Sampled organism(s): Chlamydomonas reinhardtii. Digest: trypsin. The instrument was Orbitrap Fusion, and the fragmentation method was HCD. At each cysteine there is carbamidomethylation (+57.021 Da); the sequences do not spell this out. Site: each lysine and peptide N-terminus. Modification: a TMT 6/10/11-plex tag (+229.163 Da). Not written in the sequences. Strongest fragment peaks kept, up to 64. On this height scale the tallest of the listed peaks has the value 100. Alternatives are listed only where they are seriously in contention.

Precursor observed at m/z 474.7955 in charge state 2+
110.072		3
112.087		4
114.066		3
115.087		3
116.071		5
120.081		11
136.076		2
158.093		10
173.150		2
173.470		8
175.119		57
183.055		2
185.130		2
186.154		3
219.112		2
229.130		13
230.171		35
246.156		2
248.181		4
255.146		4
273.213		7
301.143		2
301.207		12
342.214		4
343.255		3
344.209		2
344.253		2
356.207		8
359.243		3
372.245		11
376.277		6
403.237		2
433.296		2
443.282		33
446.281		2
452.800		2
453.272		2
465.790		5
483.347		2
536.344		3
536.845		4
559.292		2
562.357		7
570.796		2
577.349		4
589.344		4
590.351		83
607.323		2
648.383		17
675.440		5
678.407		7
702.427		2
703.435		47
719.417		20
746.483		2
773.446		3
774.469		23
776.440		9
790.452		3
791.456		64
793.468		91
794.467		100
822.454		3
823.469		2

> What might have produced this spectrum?
AAAFLAR, 0.98

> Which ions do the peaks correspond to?
175.119 -> y1 | 246.156 -> y2 | 359.243 -> y3 | 577.349 -> y5 | 648.383 -> y6 | 301.207 -> b1 | 372.245 -> b2 | 443.282 -> b3 | 590.351 -> b4 | 703.435 -> b5 | 774.469 -> b6 | 158.093 -> y1-NH3 | 229.130 -> y2-NH3 | 342.214 -> y3-NH3 | 273.213 -> a1 | 344.253 -> a2 | 562.357 -> a4 | 675.440 -> a5 | 465.790 -> parent-H2O 2+ | 185.130 -> LA internal | 219.112 -> AF internal | 403.237 -> AAFL internal | 112.087 -> immonium R-NH3 | 120.081 -> immonium F | 230.171 -> tag ion